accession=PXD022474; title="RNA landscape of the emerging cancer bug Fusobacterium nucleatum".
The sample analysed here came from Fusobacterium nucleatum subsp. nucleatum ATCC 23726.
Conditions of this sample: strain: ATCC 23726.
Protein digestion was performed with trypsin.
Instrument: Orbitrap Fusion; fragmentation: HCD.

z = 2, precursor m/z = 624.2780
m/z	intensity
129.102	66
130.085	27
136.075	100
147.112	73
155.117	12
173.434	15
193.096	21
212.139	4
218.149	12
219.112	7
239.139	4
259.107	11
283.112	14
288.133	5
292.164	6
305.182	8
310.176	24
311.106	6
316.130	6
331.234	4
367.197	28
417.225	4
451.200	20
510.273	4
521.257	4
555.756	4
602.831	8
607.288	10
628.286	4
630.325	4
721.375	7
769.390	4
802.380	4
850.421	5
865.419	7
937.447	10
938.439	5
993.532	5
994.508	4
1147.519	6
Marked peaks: y1 +K 147.112 | y3 +TG 305.182 | y5 +SE 521.257 | y7 +LS 721.375 | y8 +E 850.421 | y9 +S 937.447 | b2 +M[Oxidation]Y 311.106 | y1-H2O 129.102 | y1-NH3 130.085 | a2 283.112 | immonium Y 136.075
Likeliest peptide: M[Oxidation]YSELSSETGK
Confidence in the match: firm
Modified residues: oxidation on M1; Monoisotopic mass: 1246.5387 Da; Matched intensity: 56%; Bonds covered: 6 of 10; Source protein: Oligoendopeptidase, M3 family (HMPREF0397_0887, D5RCF2); Neutral mass: 1246.541 Da; Order taken from the database: M1-Y2, L5-S6, S7-E8, T9-G10